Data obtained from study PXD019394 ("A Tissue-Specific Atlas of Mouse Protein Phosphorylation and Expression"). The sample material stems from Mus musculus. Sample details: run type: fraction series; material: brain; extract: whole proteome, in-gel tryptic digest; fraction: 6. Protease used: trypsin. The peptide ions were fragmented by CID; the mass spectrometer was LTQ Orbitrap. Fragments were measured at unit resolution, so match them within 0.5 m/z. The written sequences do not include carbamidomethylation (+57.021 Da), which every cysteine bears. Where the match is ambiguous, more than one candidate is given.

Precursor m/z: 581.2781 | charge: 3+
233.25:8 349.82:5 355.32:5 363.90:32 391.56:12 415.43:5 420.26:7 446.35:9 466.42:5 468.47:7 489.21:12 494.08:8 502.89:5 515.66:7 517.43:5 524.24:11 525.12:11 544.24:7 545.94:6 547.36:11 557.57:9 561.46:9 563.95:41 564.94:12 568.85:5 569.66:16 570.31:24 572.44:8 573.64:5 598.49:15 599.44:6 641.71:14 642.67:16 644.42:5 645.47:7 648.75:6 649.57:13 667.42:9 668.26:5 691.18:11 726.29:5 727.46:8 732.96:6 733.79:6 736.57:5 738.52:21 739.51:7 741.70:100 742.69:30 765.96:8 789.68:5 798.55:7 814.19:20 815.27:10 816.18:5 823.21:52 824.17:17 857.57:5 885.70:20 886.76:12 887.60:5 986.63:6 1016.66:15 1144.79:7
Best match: PYTVHQMFYEALDK
Certainty: 99%
Lower-ranked matches: nothing close
Mods: none | Error: -3.3 ppm | Intensity explained: 54% | Backbone bonds with an ion: 10 of 13 | Protein: Long-chain-fatty-acid--CoA ligase ACSBG1 (Acsbg1, Q99PU5) | Residues: 99-112
Peaks accounted for: 446.35 = y(4), 738.52 = y(6), 885.70 = y(7), 1016.66 = y(8), 1144.79 = y(9), 641.71 = y(10)^2, 691.18 = y(11)^2, 741.70 = y(12)^2, 823.21 = y(13)^2, 598.49 = b(5), 363.90 = b(6)^2, 857.57 = b(7), 502.89 = b(8)^2, 798.55 = b(13)^2, 557.57 = y(5)-18, 563.95 = y(9)-18^2, 814.19 = y(13)-18^2, 986.63 = b(8)-18, 494.08 = b(8)-18^2, 233.25 = a(2), 599.44 = b(5) iso1, 739.51 = y(6) iso1, 886.76 = y(7) iso1